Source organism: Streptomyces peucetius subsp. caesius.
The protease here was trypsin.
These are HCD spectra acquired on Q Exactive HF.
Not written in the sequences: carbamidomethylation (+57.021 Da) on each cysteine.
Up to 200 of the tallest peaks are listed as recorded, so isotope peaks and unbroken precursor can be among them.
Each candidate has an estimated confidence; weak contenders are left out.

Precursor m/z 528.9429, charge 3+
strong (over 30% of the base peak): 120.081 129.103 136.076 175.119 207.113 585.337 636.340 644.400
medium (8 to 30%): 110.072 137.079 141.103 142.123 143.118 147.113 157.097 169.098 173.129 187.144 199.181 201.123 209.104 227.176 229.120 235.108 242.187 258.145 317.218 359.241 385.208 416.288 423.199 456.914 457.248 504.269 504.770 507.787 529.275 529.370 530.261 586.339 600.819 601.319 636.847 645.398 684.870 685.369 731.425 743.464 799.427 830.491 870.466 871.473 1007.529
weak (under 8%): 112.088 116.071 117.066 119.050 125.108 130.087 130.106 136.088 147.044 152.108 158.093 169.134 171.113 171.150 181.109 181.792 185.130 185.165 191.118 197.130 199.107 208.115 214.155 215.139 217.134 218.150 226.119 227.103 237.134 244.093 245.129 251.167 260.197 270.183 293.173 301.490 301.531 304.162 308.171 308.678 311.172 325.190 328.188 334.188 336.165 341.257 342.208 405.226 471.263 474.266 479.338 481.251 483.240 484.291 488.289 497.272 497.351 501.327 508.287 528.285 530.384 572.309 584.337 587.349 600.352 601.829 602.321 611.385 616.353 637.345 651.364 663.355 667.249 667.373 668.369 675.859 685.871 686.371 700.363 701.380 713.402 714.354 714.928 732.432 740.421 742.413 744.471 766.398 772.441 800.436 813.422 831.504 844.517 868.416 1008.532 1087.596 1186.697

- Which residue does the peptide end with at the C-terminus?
  It is arginine (R).

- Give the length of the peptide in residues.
  It contains 14 residues.

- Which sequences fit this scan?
  YAFPVHAVDPEALR
Confidence in the match: 99%

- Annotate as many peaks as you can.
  {"110.072": "H immonium", "112.088": "R-NH3 immonium", "120.081": "F immonium", "136.076": "Y immonium", "137.079": "Y immonium+i", "158.093": "y1-NH3", "175.119": "y1", "207.113": "a2", "208.115": "a2+i", "235.108": "b2", "293.173": "y5^2", "308.171": "int(VHA)", "334.188": "int(PVH)", "359.241": "y3", "405.226": "int(PVHA)", "423.199": "int(HAVD)", "488.289": "y4", "504.269": "y9^2", "504.770": "y9^2+i", "585.337": "y5", "586.339": "y5+i", "675.859": "y12^2", "700.363": "y6", "799.427": "y7", "800.436": "y7+i", "870.466": "y8", "871.473": "y8+i", "1007.529": "y9", "1008.532": "y9+i"}
Likely co-fragmented peptide: GVLKVNETVDIVGIK (3+, m/z 528.65): y1 147.113, b2 157.097, y2 260.197, b3 270.183, y3 317.218, y4 416.288, y5 529.370, b6 611.385, y6 644.400, y7 743.464, y8 844.517, y10 1087.596